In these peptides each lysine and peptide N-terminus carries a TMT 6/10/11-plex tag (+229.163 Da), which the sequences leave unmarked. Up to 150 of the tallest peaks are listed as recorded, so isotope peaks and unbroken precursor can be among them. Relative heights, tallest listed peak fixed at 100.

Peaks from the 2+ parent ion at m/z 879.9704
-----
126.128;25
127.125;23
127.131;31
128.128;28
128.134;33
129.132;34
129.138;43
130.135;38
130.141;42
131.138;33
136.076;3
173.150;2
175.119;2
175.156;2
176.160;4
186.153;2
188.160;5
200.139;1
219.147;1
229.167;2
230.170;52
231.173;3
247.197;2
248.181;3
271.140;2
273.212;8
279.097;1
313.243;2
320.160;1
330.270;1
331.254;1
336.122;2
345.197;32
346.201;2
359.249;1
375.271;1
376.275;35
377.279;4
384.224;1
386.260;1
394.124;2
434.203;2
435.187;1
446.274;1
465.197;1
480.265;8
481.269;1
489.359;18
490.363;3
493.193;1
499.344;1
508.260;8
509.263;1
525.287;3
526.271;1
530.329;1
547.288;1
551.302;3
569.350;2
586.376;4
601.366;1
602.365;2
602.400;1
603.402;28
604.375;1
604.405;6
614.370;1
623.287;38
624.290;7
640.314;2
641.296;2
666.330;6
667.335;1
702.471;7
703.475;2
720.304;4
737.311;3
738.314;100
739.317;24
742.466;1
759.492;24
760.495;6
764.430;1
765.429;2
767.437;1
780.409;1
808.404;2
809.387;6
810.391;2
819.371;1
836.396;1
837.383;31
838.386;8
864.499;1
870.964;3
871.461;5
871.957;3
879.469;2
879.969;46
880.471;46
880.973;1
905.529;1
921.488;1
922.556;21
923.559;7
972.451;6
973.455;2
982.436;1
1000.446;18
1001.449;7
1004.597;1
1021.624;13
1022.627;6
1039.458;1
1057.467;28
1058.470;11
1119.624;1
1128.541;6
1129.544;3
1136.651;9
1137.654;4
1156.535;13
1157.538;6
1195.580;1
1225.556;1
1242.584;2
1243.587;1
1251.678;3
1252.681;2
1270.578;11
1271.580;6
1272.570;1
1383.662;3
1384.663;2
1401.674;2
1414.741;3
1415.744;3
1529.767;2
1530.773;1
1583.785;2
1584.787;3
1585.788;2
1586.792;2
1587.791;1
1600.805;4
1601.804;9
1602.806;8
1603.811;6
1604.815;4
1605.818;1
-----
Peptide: DYDDVYGVNLK (99%)
Elemental formula: C74[13C]8H125N15[15N]2O25
Calculated mass: 1757.9242 Da
Mass error: +1.2 ppm
Bond coverage: 10 of 10
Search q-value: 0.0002
Peak annotations:
- 738.314: b4
- 230.170: whole tag
- 880.471: parent++ iso1
- 879.969: parent++
- 129.138: reporter
- 130.141: reporter
- 623.287: b3
- 130.135: reporter
- 376.275: y1
- 129.132: reporter
- 128.134: reporter
- 131.138: reporter
- 345.197: b1
- 127.131: reporter
- 837.383: b5
- 1057.467: b7
- 603.402: y3
- 128.128: reporter
- 126.128: reporter
- 739.317: b4 iso1
- 759.492: y5
- 127.125: reporter
- 922.556: y6
- 1000.446: b6
- 489.359: y2
- 1021.624: y7
- 1156.535: b8
- 1058.470: b7 iso1
- 1270.578: b9
- 1136.651: y8
- 838.386: b5 iso1
- 508.260: b2
- 480.265: a2
- 624.290: b3 iso1
- 923.559: y6 iso1
- 1001.449: b6 iso1
- 702.471: y4
- 760.495: y5 iso1
- 972.451: a6
- 1271.580: b9 iso1
- 1157.538: b8 iso1
- 1022.627: y7 iso1
- 809.387: a5
- 1128.541: a8
- 604.405: y3 iso1
- 871.461: parent-NH3++
- 1137.654: y8 iso1
- 720.304: b4-H2O
- 586.376: y3-NH3
- 377.279: y1 iso1
- 1251.678: y9
- 1383.662: b10
- 1414.741: y10
- 136.076: imm. Y
- 871.957: parent-NH3++ iso1
- 870.964: parent-H2O++
- 490.363: y2 iso1
- 231.173: whole tag iso1
- 1129.544: a8 iso1
- 1415.744: y10 iso1
- 394.124: int(YDD)
- 973.455: a6 iso1
- 346.201: b1 iso1
- 1384.663: b10 iso1
- 271.140: int(GVN)
- 703.475: y4 iso1
- 1242.584: a9
- 810.391: a5 iso1
- 1252.681: y9 iso1
- 434.203: int(YGVN)
- 320.160: int(VYG)
- 435.187: int(DVYG)
- 1119.624: y8-NH3
- 509.263: b2 iso1
- 905.529: y6-NH3
- 493.193: int(YDDV)
- 819.371: b5-H2O
- 359.249: y1-NH3
- 1039.458: b7-H2O
- 481.269: a2 iso1
- 880.973: parent++ iso2
- 1004.597: y7-NH3
- 982.436: b6-H2O
- 384.224: int(GVNL)
- 1243.587: a9 iso1
- 279.097: int(YD)
- 742.466: y5-NH3

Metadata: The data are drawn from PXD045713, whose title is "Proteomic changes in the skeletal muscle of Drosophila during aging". Origin (species): Drosophila melanogaster. Conditions of this sample: run type: fraction series; strain: w1118; material: thorax (skeletal muscle), male; mixed conditions: age 1 week and 8 weeks; fraction: 10. The peptides result from digestion with trypsin. Fragmentation: HCD; instrument: Orbitrap Fusion.